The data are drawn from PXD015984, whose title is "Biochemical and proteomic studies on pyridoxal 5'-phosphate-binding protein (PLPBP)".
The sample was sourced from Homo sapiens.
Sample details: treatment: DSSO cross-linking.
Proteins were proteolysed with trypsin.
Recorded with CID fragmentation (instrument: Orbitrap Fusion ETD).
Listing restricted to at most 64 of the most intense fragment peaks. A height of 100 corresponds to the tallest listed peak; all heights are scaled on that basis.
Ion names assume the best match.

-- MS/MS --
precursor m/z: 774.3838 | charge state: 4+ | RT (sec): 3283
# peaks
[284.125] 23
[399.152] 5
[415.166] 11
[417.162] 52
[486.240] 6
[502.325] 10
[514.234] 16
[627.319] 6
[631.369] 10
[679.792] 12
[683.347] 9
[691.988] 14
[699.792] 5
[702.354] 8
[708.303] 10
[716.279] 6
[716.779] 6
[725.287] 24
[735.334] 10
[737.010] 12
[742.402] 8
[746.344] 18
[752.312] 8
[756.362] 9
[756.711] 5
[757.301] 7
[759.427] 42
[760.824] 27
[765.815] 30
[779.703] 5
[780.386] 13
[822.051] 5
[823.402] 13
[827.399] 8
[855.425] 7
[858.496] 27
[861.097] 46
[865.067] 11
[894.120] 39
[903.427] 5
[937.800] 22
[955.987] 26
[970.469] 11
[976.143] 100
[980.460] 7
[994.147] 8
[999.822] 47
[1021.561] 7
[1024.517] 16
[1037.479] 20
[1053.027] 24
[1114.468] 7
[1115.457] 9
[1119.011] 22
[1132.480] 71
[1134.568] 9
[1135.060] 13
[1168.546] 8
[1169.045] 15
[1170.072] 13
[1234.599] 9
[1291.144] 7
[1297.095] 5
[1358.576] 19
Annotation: 284.125: b3, 415.166: b4, 486.240: a5, 502.325: y4, 514.234: b5, 627.319: b6, 631.369: y5, 683.347: y17+++, 691.988: b19+++, 702.354: y18+++, 742.402: y6-NH3, 746.344: b20+++, 756.362: b7, 756.711: y19+++, 759.427: y6, 780.386: y20+++, 822.051: b22+++, 823.402: y21+++, 827.399: b8, 858.496: y7, 861.097: y22+++, 865.067: b23+++, 894.120: y23+++, 937.800: y24+++, 955.987: y16++, 976.143: y25+++, 980.460: b18++, 999.822: y26+++, 1021.561: y8, 1024.517: y17++, 1037.479: b19++, 1053.027: y18++, 1119.011: b20++, 1134.568: y19++, 1168.546: b21++, 1169.045: b21++ isotope, 1170.072: y20++, 1234.599: y21++, 1291.144: y22++, 1297.095: b23++
Candidates, best first: {"PADMVIEAYGHGQRTFGENYVQELLEK": 0.99}
Modified residues: none
Formula: C137H208N36O44S
Calculated mass: 3093.4866 Da
Precursor error: +6.3 ppm
Bonds covered: 17 of 26
Taxon: Homo sapiens